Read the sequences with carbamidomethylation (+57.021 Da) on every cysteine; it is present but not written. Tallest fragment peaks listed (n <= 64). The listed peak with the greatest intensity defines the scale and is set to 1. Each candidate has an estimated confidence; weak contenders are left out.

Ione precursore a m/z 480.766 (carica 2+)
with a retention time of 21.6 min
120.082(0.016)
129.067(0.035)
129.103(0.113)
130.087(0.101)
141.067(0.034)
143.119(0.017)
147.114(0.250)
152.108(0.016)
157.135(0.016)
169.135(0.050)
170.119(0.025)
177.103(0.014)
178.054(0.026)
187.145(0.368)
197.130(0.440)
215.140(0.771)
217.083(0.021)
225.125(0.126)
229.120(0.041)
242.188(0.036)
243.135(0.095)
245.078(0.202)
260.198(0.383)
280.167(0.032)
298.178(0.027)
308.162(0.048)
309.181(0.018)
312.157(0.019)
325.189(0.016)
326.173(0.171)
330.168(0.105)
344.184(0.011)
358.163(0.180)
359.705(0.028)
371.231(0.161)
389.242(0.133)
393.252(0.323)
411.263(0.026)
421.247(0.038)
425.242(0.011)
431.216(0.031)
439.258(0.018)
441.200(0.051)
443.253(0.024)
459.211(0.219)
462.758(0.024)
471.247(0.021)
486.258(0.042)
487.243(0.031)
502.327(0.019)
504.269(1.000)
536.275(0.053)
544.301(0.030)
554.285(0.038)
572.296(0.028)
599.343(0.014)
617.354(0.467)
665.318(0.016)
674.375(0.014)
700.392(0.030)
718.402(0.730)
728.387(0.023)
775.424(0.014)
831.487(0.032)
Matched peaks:
ion	m/z
y(1)	147.11
y(2)	260.20
y(3)	389.24
y(4)	504.27
y(5)	617.35
y(5)++	309.18
y(6)	718.40
y(6)++	359.71
y(7)	831.49
b(2)	243.14
b(3)	344.18
b(5)	572.30
y(1)-H2O	129.10
y(1)-NH3	130.09
y(2)-H2O	242.19
y(3)-H2O	371.23
y(4)-H2O	486.26
y(4)-NH3	487.24
y(5)-H2O	599.34
y(6)-H2O	700.39
b(2)-H2O	225.13
b(3)-H2O	326.17
b(4)-H2O	439.26
b(5)-H2O	554.29
a(2)	215.14
a(5)	544.30
DE-CO internal	217.08
ID internal	229.12
DE internal	245.08
TID-H2O internal	312.16
TID internal	330.17
IDE internal	358.16
LTID internal	443.25
TIDE internal	459.21
IDEI internal	471.25
Best candidate: ELTIDEIK (high)
Formula: C42H73N9O16 | Calculated monoisotopic mass: 959.5175 Da | Bond coverage: 7 of 7

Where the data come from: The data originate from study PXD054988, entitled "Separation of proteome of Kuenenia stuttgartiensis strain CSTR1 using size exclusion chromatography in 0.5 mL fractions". The specimen is from Candidatus Kuenenia stuttgartensis. The sample: run type: fraction series; strain: CSTR1; material: cell extract; extract: size exclusion fraction F17 (0.5 mL); fraction: F17. Protein digestion was performed with trypsin. Run on Orbitrap Fusion, fragmented with HCD.